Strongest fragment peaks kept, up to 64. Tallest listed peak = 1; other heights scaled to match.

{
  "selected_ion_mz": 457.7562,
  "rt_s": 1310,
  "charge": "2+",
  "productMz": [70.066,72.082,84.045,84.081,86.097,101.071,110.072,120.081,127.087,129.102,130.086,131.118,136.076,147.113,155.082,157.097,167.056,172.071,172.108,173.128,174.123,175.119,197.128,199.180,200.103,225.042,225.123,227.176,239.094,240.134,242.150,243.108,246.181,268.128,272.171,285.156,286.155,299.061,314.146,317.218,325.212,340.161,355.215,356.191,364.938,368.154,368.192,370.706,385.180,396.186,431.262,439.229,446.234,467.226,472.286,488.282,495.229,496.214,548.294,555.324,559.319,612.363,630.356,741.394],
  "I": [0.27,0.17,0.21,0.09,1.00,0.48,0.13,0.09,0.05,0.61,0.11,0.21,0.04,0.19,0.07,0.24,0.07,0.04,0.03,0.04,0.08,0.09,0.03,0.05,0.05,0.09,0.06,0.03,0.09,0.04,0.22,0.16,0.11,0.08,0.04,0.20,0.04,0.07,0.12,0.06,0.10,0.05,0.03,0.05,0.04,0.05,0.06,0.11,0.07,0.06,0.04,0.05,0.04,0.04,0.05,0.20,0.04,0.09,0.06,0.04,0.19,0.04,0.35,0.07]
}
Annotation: y1 +K = 147.11, y2 +V = 246.18, y3 +A = 317.22, y4 +N = 431.26, y5 +G = 488.28, y6 +A = 559.32, y7 +A = 630.36, b1 +(+43.01)-L = 157.10, b2 +Q = 285.16, b3 +A = 356.19, y1-NH3 = 130.09, y8-NH3 = 741.39, b2-NH3 = 268.13, b5-NH3 = 467.23, a1 = 129.10, internal-GN = 172.07, internal-QA-CO = 172.11, internal-QA = 200.10, internal-AGN = 243.11, internal-AAGN = 314.15, immonium V = 72.08, immonium Q-NH3 = 84.05, immonium K-NH3 = 84.08, immonium L/I = 86.10, immonium Q = 101.07
Top hit: (+43.01)-LQAAGNAVK (high, 99%)
Modified residues: carbamylation on the N-terminus
Calculated monoisotopic mass: 913.4981 Da
Mass error: -0.3 ppm

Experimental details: Sample origin: Homo sapiens. The sample: material: lung tissue; clinical group: adjacent non-tumor lung; method: label-free LC-MS/MS, Q Exactive, basic reversed-phase fractionation; fraction: bRPLC fraction 04. Peptides were generated by digestion with trypsin. The experiment used HCD for fragmentation.